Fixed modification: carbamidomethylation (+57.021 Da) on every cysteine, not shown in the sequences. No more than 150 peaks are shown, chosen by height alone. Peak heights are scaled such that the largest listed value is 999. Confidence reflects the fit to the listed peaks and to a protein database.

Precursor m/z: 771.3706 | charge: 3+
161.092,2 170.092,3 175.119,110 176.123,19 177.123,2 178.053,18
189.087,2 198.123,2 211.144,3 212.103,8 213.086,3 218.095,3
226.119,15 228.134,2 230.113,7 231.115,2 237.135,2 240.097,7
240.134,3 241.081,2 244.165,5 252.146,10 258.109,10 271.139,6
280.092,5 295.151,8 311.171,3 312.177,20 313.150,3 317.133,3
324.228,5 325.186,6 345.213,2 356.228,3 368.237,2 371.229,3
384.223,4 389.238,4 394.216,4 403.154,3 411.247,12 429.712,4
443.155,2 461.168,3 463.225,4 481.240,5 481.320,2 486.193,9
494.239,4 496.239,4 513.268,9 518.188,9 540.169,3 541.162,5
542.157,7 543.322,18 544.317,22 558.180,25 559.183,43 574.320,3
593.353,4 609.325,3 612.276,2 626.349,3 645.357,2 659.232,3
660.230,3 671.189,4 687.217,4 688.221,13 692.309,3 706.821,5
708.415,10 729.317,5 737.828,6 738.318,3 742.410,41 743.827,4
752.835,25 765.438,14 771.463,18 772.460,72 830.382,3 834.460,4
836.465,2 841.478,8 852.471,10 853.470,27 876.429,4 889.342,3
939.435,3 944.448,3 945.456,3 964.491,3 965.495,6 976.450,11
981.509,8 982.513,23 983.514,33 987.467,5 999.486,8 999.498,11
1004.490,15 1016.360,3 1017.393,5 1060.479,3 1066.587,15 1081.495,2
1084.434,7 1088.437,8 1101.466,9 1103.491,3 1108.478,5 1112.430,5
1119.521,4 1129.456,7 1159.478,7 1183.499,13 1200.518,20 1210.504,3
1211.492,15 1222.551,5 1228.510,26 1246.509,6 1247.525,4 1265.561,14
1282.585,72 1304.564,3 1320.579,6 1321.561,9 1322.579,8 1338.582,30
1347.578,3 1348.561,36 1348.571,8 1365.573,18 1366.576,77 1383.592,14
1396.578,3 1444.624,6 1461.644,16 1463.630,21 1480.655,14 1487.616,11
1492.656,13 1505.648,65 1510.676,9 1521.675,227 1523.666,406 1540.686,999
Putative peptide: STSASSHACQAASPQVPAAASTPK
Certainty: 60%
Other candidates: something else - 40%
Measured neutral mass: 2311.090 Da
Fragment annotation: y8 at 742.410; b13-H2O at 1228.510; y11 at 1066.587; b3-H2O at 258.109; y5(2+) at 252.146; b11 at 1088.437; y9 at 841.478; b12 at 1159.478; b13 at 1246.509; b10 at 1017.393; y2 at 244.165; b8 at 729.317; b9 at 889.342; y6 at 574.320; b2 at 189.087; y3 at 345.213; a2 at 161.092; y7 at 645.357

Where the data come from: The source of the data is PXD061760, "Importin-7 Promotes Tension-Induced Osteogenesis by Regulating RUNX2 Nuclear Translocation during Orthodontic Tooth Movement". The sample material stems from Rattus norvegicus. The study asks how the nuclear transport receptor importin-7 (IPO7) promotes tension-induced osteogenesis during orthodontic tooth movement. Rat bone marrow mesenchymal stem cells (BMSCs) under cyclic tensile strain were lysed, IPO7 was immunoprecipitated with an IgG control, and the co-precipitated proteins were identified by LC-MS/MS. Conditions of this sample: material: bone marrow mesenchymal stem cells (lysate); pull-down: IgG control; extract: immunoprecipitate. Digested with trypsin. The instrument in this experiment was Q Exactive. Fragments with a clear isotope pattern were recalculated as singly charged ions.